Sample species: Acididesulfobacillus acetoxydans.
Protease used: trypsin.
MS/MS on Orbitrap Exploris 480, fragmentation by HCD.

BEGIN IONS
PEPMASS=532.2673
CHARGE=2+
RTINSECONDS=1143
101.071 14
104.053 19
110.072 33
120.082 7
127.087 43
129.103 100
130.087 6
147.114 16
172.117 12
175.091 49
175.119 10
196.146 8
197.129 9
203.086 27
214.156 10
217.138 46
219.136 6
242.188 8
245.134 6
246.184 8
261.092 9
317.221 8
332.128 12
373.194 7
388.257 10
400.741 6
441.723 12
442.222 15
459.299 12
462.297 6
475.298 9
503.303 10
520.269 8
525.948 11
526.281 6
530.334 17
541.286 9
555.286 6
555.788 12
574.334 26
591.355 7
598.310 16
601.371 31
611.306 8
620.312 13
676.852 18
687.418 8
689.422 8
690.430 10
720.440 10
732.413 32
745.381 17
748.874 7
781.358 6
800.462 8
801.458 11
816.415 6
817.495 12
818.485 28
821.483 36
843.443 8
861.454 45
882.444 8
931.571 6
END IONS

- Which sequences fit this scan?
  AMEMAAAAGLK (prob. 90%)

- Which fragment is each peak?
  y1 147.11
y3 317.22
y4 388.26
y5 459.30
y6 530.33
y7 601.37
y8 732.41
y9 861.45
b2 203.09
b3 332.13
y1-18 129.10
y1-17 130.09
y2-18 242.19
y9-18 843.44
a2 175.09
imm M 104.05

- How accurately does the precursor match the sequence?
  A theoretical m/z of 532.2674 puts the error at -0.1 ppm.

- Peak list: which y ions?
  y1, y3, y4, y5, y6, y7, y8 and y9.

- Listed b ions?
  b2 and b3.

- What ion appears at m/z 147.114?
  The m/z 147.114 peak is y1, meaning the last residue (K), charge 1+.